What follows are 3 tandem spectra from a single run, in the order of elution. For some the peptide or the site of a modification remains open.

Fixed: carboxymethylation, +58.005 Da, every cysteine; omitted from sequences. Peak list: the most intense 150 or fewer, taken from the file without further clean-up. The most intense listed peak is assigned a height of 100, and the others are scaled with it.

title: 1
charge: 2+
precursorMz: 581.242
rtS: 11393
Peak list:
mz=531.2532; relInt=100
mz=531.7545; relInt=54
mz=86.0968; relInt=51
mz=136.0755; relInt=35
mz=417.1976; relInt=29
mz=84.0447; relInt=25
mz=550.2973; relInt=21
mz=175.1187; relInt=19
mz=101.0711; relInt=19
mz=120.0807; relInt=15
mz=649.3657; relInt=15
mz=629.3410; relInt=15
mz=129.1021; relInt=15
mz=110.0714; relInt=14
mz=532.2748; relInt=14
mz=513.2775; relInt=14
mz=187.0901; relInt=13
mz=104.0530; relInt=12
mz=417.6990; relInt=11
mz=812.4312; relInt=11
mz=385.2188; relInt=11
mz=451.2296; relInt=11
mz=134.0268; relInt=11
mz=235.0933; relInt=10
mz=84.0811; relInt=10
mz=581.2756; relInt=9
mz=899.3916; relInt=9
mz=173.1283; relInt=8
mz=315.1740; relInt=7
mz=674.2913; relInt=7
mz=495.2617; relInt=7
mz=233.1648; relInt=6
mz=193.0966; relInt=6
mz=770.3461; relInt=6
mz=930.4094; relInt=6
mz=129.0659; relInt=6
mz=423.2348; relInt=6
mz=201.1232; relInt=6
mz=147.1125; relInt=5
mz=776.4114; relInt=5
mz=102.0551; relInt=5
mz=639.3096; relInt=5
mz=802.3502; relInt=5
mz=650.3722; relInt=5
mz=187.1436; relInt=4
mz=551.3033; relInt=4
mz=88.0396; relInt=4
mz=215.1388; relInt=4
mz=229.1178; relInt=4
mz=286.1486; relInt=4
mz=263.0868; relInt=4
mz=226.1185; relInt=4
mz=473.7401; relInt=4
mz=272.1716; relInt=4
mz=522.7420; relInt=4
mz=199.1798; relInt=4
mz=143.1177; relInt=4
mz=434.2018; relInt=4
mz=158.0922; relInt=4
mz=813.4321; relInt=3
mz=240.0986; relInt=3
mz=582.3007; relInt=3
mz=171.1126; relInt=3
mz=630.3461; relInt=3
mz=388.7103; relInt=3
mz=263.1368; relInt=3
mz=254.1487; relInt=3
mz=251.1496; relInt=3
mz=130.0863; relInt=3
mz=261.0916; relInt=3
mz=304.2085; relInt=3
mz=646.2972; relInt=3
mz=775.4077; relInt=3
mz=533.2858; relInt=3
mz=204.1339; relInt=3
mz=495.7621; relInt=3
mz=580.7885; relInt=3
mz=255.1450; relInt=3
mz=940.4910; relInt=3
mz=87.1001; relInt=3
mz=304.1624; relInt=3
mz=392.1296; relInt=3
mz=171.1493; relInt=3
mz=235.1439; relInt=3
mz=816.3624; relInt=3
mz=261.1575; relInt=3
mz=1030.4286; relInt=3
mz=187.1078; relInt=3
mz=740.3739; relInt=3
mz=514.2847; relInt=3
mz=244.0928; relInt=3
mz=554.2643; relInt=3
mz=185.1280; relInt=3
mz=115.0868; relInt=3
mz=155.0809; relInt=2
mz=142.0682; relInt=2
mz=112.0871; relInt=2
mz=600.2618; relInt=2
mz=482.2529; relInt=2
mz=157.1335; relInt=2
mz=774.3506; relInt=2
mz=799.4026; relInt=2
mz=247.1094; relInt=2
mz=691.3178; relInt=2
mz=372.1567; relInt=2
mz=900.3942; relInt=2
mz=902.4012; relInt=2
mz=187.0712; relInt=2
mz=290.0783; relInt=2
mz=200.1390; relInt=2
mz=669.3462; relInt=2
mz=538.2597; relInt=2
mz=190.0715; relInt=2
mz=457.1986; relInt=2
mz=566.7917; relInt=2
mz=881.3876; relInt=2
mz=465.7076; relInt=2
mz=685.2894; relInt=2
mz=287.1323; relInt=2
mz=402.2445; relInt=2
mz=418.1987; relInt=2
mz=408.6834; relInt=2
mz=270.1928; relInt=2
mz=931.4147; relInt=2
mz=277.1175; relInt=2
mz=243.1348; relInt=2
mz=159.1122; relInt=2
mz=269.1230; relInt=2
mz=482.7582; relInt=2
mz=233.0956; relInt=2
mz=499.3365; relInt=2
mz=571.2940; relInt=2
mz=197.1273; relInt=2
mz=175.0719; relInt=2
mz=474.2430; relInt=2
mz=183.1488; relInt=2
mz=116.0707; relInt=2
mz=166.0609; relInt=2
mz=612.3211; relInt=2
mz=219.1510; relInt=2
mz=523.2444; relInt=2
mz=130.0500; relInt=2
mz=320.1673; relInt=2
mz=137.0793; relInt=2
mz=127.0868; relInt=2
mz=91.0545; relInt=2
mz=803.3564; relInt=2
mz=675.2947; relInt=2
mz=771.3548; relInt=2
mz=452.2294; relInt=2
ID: MMEMTDFTR [0.90]
Elemental formula: C47H76N12O16S3 | Cleavages seen: 7 of 8
Peaks accounted for: 175.1187 y(1) +R, 423.2348 y(3) +FT, 538.2597 y(4) +D, 639.3096 y(5) +T, 770.3461 y(6) +M, 899.3916 y(7) +E, 1030.4286 y(8) +M, 263.0868 b(2) +MM, 392.1296 b(3) +E, 158.0922 y(1)-NH3, 881.3876 y(7)-H2O, 235.0933 a(2), 84.0447 imm. E-H2O, 88.0396 imm. D, 102.0551 imm. E, 104.0530 imm. M, 112.0871 imm. R-NH3, 120.0807 imm. F, 771.3548 y(6) iso1, 900.3942 y(7) iso1

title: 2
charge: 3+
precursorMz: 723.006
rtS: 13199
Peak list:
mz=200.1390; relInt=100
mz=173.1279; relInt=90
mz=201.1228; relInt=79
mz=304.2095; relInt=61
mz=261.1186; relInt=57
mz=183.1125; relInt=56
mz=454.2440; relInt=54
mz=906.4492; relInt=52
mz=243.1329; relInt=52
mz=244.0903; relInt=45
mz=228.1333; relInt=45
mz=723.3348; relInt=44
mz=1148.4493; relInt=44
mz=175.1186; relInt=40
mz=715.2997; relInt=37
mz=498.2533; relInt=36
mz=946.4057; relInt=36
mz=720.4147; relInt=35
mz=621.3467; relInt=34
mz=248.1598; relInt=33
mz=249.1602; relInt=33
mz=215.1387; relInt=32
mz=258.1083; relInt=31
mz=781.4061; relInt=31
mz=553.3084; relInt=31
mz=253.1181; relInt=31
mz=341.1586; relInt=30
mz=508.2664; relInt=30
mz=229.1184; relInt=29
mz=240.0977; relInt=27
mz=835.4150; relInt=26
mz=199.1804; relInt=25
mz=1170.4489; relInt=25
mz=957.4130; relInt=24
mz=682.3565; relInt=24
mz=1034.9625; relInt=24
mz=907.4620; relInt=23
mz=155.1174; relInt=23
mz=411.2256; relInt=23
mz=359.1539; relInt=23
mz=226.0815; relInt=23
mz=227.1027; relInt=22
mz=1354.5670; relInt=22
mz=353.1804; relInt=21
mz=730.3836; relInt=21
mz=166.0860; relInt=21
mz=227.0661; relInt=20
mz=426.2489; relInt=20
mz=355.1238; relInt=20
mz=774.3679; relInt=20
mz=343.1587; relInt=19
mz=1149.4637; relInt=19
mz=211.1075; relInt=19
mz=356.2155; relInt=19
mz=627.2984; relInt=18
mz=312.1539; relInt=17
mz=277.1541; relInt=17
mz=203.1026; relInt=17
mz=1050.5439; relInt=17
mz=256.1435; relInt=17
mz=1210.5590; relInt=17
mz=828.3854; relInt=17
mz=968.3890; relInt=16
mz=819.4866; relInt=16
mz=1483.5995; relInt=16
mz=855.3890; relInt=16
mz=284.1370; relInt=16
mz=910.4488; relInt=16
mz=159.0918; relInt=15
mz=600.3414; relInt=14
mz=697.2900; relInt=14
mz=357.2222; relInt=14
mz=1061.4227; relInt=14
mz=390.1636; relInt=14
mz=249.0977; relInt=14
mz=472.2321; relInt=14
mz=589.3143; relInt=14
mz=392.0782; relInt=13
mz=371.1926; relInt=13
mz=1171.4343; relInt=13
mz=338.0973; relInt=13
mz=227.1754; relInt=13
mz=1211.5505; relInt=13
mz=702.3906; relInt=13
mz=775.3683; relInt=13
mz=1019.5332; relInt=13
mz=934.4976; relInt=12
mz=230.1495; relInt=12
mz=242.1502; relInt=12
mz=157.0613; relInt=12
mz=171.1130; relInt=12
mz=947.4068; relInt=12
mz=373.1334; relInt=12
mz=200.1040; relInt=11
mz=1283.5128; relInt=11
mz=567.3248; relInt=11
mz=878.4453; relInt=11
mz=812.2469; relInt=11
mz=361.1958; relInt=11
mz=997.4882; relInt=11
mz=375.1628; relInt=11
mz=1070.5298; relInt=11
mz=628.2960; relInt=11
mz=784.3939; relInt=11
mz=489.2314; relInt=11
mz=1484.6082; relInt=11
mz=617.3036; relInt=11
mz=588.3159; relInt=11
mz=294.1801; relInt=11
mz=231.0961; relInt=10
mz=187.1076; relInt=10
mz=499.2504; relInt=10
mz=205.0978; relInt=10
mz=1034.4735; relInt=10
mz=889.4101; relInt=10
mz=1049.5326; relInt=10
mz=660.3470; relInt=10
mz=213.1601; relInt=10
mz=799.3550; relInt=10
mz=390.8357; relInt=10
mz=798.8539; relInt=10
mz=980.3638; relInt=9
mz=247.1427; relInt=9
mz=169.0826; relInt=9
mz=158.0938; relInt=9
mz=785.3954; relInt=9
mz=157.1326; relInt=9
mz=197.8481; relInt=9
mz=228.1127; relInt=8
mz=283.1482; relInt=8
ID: HFVDSELECNDVVLFWR via the M+1 peak [0.85]; else HFVDSELECN[+0.9840]DVVLFWR [0.05]
The extra dalton could be deamidation or an isotope peak.
Elemental formula: C98H140N24O30S | Cleavages seen: 10 of 16
Peaks accounted for for the first candidate: 175.1186 y(1) +R, 361.1958 y(2) +W, 508.2664 y(3) +F, 621.3467 y(4) +L, 720.4147 y(5) +V, 819.4866 y(6) +V, 934.4976 y(7) +D, 715.2997 b(6), 828.3854 b(7) +L, 957.4130 b(8) +E, 158.0938 y(1)-NH3, 697.2900 b(6)-H2O, 159.0918 imm. W

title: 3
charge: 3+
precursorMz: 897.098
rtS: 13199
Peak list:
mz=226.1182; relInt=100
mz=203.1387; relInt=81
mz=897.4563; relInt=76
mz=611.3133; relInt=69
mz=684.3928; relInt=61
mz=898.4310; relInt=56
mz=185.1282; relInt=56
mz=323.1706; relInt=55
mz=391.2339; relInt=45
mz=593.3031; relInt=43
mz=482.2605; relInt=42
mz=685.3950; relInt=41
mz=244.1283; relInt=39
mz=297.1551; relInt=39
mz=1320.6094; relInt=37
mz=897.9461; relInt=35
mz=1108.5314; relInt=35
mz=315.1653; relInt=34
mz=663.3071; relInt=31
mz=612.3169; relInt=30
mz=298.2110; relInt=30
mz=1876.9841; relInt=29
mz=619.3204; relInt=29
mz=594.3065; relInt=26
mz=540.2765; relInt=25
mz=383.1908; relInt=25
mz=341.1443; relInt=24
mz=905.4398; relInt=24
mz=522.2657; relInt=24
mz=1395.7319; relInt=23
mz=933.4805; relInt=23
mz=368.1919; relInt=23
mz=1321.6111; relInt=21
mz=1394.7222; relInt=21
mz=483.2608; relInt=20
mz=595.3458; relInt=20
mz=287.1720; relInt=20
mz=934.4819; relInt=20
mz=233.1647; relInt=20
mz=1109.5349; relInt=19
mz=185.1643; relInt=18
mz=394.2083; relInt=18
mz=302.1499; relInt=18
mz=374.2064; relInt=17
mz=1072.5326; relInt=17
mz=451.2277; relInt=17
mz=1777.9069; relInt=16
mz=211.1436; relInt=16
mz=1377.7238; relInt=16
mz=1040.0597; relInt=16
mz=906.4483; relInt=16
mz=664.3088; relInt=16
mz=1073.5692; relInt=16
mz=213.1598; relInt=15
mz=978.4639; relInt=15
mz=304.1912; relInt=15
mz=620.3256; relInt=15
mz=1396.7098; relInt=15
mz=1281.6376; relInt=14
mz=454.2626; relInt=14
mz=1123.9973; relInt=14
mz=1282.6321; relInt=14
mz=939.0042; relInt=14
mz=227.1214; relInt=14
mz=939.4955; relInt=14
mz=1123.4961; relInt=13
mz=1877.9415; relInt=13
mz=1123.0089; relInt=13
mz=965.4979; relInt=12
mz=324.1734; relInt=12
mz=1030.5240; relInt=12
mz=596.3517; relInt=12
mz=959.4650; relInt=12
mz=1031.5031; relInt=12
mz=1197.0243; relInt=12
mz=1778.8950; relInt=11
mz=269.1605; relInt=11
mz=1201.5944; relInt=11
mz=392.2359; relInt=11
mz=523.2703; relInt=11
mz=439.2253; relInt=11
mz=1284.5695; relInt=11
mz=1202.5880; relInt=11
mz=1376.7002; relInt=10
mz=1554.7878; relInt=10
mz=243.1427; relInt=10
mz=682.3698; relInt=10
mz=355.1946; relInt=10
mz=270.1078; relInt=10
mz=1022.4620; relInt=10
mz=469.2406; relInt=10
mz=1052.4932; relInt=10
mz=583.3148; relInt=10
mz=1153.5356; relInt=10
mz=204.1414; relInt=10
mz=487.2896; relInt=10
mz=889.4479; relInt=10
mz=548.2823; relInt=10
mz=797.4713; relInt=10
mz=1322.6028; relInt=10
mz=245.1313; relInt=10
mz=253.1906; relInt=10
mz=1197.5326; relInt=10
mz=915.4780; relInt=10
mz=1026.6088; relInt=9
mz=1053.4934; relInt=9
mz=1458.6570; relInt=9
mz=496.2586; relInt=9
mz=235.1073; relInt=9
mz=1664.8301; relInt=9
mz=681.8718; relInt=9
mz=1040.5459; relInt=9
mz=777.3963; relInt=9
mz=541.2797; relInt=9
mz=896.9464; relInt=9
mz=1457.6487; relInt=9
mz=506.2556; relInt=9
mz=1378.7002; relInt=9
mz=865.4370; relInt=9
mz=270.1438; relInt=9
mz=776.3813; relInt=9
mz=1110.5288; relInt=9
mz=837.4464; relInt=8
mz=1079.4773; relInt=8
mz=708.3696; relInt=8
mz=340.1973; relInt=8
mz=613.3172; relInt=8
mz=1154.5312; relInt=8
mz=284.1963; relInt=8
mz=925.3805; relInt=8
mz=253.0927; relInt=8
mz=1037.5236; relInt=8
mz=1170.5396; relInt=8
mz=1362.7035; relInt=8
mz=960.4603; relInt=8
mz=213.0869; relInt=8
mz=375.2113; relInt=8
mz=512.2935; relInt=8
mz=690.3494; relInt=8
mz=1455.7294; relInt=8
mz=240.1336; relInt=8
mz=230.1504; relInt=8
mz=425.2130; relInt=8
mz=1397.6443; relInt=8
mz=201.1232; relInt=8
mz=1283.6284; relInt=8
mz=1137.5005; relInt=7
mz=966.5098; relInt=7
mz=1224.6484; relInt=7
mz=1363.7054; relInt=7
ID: ALLFSNN[+0.9840]TQELHPDPFQTEDPFK [0.70]; else ALLFSN[+0.9840]NTQELHPDPFQTEDPFK [0.10]; else ALLFSNNTQ[+0.9840]ELHPDPFQTEDPFK [0.05]; else something else [0.15]
The doubt is over which residue is modified.
Peaks accounted for for the first candidate: 391.2339 y(3) +PFK, 506.2556 y(4) +D, 1108.5314 y(9), 1320.6094 y(11) +PD, 1457.6487 y(12) +H, 1022.4620 y(17)++, 1079.4773 y(18)++ +N, 1123.0089 y(19)++ +S, 185.1282 b(2) +AL, 298.2110 b(3) +L, 374.2064 y(3)-NH3, 905.4398 y(15)-H2O++, 375.2113 y(3)-NH3 iso1, 392.2359 y(3) iso1, 1109.5349 y(9) iso1, 1110.5288 y(9) iso2, 1321.6111 y(11) iso1, 1458.6570 y(12) iso1

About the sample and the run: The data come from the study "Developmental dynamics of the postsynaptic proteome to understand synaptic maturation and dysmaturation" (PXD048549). The study's record names Callithrix jacchus and Mus musculus. The study tracks how the protein composition of the postsynaptic density changes during brain development in mice (2 to 12 weeks) and common marmosets (0 to 24 months) using label-free proteomics of purified postsynaptic density fractions. This dataset holds a single marmoset brain run, so it supports no within-dataset comparison. Postsynaptic density purified by differential and sucrose gradient centrifugation; reduction, carboxymethylation, desalting, trypsin digestion; nano-LC C18 250 min gradient on Q Exactive HF-X, positive mode, top-10 data-dependent acquisition, label-free quantification. The sample: health: normal; time: adult; extract: postsynaptic density fraction. Peptides were produced with trypsin as the protease. Setup: Q Exactive HF-X, HCD.